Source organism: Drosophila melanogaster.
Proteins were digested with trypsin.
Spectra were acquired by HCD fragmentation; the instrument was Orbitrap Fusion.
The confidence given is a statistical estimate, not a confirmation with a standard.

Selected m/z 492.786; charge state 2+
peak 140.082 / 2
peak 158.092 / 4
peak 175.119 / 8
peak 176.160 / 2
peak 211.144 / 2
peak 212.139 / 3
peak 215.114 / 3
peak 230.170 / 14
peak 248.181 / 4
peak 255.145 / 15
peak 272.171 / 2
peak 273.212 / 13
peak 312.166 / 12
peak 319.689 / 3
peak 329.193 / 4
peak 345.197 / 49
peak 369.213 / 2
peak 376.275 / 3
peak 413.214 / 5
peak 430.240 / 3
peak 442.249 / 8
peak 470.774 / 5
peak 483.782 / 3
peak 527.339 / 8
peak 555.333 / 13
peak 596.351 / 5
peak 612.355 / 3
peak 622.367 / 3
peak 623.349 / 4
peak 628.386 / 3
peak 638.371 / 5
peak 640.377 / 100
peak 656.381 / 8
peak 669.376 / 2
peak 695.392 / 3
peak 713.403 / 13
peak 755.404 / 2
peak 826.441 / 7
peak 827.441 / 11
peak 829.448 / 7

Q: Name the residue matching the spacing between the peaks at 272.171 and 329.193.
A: With a residue mass of 57.021, glycine (G) matches the gap of 57.022.

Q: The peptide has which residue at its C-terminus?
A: Residue: arginine (R).

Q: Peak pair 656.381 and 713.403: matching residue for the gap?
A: The spacing comes out at 57.022. That corresponds to glycine (G), residue mass 57.021.

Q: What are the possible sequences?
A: [+229.1629]-DPLTGPR (confident)

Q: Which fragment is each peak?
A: y1 at 175.119, y2 at 272.171, y3 at 329.193, y4 at 430.240, y6 at 640.377, b1 at 345.197, b2 at 442.249, b3 at 555.333, b4 at 656.381, b5 at 713.403, y1-17 at 158.092, y2-17 at 255.145, y3-17 at 312.166, y4-17 at 413.214, y6-18 at 622.367, y6-17 at 623.349, b4-18 at 638.371, b5-18 at 695.392, a3 at 527.339, a4 at 628.386, p-18(2+) at 483.782, internal PL at 211.144, internal PLTG at 369.213, intact tag at 230.170

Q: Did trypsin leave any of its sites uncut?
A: None.